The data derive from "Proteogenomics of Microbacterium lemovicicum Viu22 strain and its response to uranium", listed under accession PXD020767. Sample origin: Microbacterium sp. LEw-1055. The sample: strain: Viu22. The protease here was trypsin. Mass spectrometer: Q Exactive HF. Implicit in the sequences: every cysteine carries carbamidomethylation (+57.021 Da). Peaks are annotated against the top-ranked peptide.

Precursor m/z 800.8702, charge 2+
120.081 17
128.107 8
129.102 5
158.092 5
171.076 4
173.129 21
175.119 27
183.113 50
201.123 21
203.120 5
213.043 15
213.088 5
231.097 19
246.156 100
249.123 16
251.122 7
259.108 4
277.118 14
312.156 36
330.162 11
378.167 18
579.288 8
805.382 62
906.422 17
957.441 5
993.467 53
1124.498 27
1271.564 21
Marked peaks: y1 = 175.119, y2 = 246.156, y5 = 579.288, y7 = 805.382, y8 = 906.422, y9 = 993.467, y10 = 1124.498, y11 = 1271.564, b2 = 201.123, b3 = 330.162, y1-NH3 = 158.092, b2-H2O = 183.113, b3-H2O = 312.156, a2 = 173.129, internal-TE-H2O = 213.088, internal-TE = 231.097, internal-EF-CO = 249.123, internal-EF-H2O = 259.108, internal-EF = 277.118, internal-TEF = 378.167, imm. F = 120.081
Match: VTEFMSTPEFADAR
Match confidence: secure
Alternative assignments: none found
Molecular formula: C70H105N17O24S | Theoretical neutral mass: 1599.7239 Da | Precursor mass error: +1.2 ppm | Explained intensity: 92% | Backbone bonds with an ion: 9 of 13 | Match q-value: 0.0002 | Observed mass: 1599.726 Da